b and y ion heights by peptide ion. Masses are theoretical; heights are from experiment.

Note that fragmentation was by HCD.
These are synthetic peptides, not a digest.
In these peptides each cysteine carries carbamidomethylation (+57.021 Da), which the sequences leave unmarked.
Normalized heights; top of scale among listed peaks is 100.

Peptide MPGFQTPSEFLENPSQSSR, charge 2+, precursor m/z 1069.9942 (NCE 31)
175.119 : 9% <y1>
229.101 : 7% <b2>
286.122 : 11% <b3>
349.183 : 8% <y3>
433.190 : 7% <b4>
561.249 : 12% <b5>
661.326 : 33% <y6>
662.297 : 15% <b6>
775.369 : 21% <y7>
904.412 : 12% <y8>
1004.474 : 14% <y18^2>
1017.496 : 12% <y9>
1164.564 : 19% <y10>
1380.639 : 8% <y12>
1477.692 : 100% <y13>
1478.662 : 54% <b13>
1578.740 : 24% <y14>
1706.798 : 10% <y15>

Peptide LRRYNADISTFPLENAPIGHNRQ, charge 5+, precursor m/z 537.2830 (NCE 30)
147.076 : 10% <y1>
277.643 : 5% <y4^2>
303.178 : 3% <y2>
306.154 : 6% <y5^2>
362.696 : 3% <y6^2>
411.222 : 41% <y7^2>
416.886 : 2% <y11^3>
417.220 : 14% <y3>
445.236 : 65% <b7^2>
446.741 : 13% <y8^2>
449.237 : 67% <y12^3>
498.260 : 3% <y13^3>
501.778 : 10% <b8^2>
503.762 : 17% <y9^2>
545.294 : 20% <b9^2>
554.279 : 9% <y4>
568.284 : 43% <y10^2>
595.817 : 100% <b10^2>
611.301 : 35% <y5>
624.826 : 33% <y11^2>
669.352 : 97% <b11^2>
673.352 : 58% <y12^2>
717.878 : 1% <b12^2>
724.385 : 8% <y6>
774.420 : 6% <b13^2>
821.438 : 44% <y7>
892.475 : 6% <y8>
1006.518 : 5% <y9>
1135.560 : 3% <y10>

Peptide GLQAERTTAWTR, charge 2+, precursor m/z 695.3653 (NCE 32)
171.113 : 18% <b2>
175.119 : 100% <y1>
276.167 : 14% <y2>
299.171 : 27% <b3>
370.208 : 7% <b4>
446.243 : 58% <y7^2>
462.246 : 13% <y3>
533.283 : 14% <y4>
546.283 : 12% <y9^2>
610.313 : 9% <y10^2>
634.331 : 21% <y5>
655.352 : 14% <b6>
735.378 : 41% <y6>
857.448 : 10% <b8>
928.485 : 42% <b9>
1114.564 : 32% <b10>
1215.612 : 39% <b11>

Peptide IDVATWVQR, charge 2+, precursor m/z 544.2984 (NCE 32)
175.119 : 24% <y1>
229.118 : 59% <b2>
303.178 : 10% <y2>
328.187 : 19% <b3>
402.246 : 18% <y3>
588.325 : 43% <y4>
689.373 : 75% <y5>
760.410 : 100% <y6>
859.478 : 60% <y7>
974.505 : 65% <y8>

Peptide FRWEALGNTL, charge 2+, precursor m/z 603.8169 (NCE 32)
132.102 : 15% <y1>
233.150 : 37% <y2>
304.177 : 11% <b2>
345.672 : 4% <b5^2>
347.193 : 1% <y3>
402.214 : 1% <b6^2>
430.724 : 2% <b7^2>
490.256 : 3% <b3>
517.298 : 1% <y5>
538.270 : 13% <b9^2>
619.299 : 37% <b4>
690.336 : 69% <b5>
803.420 : 82% <b6>
860.441 : 71% <b7>
974.484 : 100% <b8>
1075.532 : 12% <b9>

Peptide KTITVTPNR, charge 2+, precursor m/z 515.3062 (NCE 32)
175.119 : 33% <y1>
230.150 : 20% <b2>
343.234 : 11% <b3>
386.215 : 19% <y3>
400.735 : 2% <y7^2>
444.282 : 5% <b4>
487.262 : 46% <y4>
543.350 : 9% <b5>
586.331 : 41% <y5>
687.378 : 94% <y6>
800.462 : 100% <y7>
901.510 : 99% <y8>

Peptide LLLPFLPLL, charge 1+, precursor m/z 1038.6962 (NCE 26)
227.175 : 6% <b2>
245.186 : 1% <y2>
340.259 : 8% <b3>
342.239 : 53% <y3>
437.312 : 5% <b4>
455.323 : 14% <y4>
584.381 : 100% <b5>
697.465 : 82% <b6>
699.444 : 50% <y6>
794.517 : 6% <b7>
812.528 : 13% <y7>
907.602 : 5% <b8>

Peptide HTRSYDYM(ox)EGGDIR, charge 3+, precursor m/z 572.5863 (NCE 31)
175.119 : 8% <y1>
239.114 : 4% <b2>
288.203 : 100% <y2>
323.159 : 1% <b5^2>
380.672 : 28% <b6^2>
395.215 : 1% <b3>
397.179 : 2% <y7^2>
403.230 : 1% <y3>
460.251 : 3% <y4>
462.204 : 16% <b7^2>
478.711 : 1% <y8^2>
517.273 : 25% <y5>
535.722 : 22% <b8^2>
536.224 : 11% <y9^2>
600.243 : 9% <b9^2>
628.754 : 3% <b10^2>
645.310 : 2% <b5>
646.315 : 29% <y6>
657.264 : 2% <b11^2>
714.778 : 23% <b12^2>
739.322 : 3% <y12^2>
760.337 : 17% <b6>
789.846 : 11% <y13^2>
793.351 : 5% <y7>
923.401 : 11% <b7>
956.414 : 3% <y8>
1070.436 : 3% <b8>
1071.441 : 2% <y9>